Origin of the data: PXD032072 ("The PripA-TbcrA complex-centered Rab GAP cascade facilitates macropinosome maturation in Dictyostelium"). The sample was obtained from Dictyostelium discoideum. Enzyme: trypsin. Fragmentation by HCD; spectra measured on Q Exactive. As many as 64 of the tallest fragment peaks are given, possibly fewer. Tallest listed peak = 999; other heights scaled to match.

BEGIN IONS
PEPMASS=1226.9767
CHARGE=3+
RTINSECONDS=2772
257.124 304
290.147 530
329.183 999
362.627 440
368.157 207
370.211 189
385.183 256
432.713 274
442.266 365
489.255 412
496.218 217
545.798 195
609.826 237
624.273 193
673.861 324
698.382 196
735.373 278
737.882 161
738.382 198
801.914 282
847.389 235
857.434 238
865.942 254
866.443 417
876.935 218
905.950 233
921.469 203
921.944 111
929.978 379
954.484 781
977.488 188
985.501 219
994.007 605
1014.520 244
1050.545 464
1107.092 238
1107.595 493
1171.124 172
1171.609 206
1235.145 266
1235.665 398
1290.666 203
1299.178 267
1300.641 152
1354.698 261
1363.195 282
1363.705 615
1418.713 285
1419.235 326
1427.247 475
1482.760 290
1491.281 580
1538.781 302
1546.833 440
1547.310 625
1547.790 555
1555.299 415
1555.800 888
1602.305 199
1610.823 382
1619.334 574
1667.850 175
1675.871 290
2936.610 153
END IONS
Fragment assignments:
- 290.15: y2
- 735.37: y6
- 432.71: y7++
- 977.49: y8
- 489.26: y8++
- 545.80: y9++
- 609.83: y10++
- 673.86: y11++
- 737.88: y12++
- 801.91: y13++
- 865.94: y14++
- 929.98: y15++
- 994.01: y16++
- 1050.55: y17++
- 1107.09: y18++
- 1171.12: y19++
- 1235.15: y20++
- 1299.18: y21++
- 1363.20: y22++
- 1427.25: y23++
- 1491.28: y24++
- 1555.30: y25++
- 1619.33: y26++
- 1675.87: y27++
- 329.18: b3
- 442.27: b4
- 698.38: b6
- 954.48: b8
- 847.39: y7-NH3
- 857.43: y14-NH3++
- 921.47: y15-NH3++
- 985.50: y16-NH3++
- 1290.67: y21-NH3++
- 1354.70: y22-NH3++
- 1418.71: y23-NH3++
- 1482.76: y24-NH3++
- 1610.82: y26-NH3++
- 257.12: internal-QQ
- 370.21: internal-QIQ
- 385.18: internal-QQQ
- 738.38: y12++ M+1
- 866.44: y14++ M+1
- 1107.60: y18++ M+1
- 1363.71: y22++ M+1
- 1555.80: y25++ M+1
Leading candidate: SLQIQQQQQQQQLLQQQQQQQILESTTRN(deam)R, 0.95
PTMs: deamidation on N29; Formula: C151H256N52O55; Theoretical neutral mass: 3677.8834 Da; From protein: PH domain-containing protein DDB_G0275795 (DDB_G0275795, Q1ZXL0); Residues: 85-114; Neutral mass: 3677.908 Da; Order not shown by the fragments: S1-Q3, S25-R28, N29-R30